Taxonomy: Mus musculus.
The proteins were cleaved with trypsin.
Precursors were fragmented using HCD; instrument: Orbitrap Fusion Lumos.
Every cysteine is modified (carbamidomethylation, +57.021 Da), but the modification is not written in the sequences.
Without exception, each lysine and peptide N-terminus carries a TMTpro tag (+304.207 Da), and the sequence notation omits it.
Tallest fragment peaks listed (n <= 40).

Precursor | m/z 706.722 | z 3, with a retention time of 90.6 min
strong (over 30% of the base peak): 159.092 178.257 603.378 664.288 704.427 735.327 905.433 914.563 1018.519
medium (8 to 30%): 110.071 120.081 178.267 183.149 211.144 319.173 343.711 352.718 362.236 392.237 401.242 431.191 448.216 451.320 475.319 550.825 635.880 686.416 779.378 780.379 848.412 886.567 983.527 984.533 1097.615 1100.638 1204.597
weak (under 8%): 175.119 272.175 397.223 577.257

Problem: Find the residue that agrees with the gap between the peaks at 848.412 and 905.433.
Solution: It works out to 57.021, which fits glycine (G) (residue mass 57.021).

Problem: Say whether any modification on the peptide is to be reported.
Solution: No, none.

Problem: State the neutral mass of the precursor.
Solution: The calculation (m/z − 1.00728) × 3 returns 2117.144 Da.

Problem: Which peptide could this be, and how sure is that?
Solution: GLQTPLWIGLASEEGSR
Estimated confidence: 99%

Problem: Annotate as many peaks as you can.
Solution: 905.433 y9, 159.092 W immonium, 914.563 b6, 704.427 b4, 603.378 b3, 735.327 y7, 1018.519 y10, 664.288 y6, 686.416 b4-H2O, 1204.597 y11, 475.319 b2, 848.412 y8, 211.144 internal PL, 448.216 y4, 183.149 internal PL-CO, 319.173 y3, 362.236 b1, 1100.638 b7, 431.191 y4-NH3, 886.567 a6, 397.223 internal PLW, 175.119 y1, 577.257 y5

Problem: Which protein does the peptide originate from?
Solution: C-type mannose receptor 2 (Mrc2, Q64449), residues 1177 to 1193.

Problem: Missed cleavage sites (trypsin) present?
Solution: None were missed.

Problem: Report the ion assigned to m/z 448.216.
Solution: The peak at m/z 448.216 is y4: the last 4 residues (EGSR), charge 1+.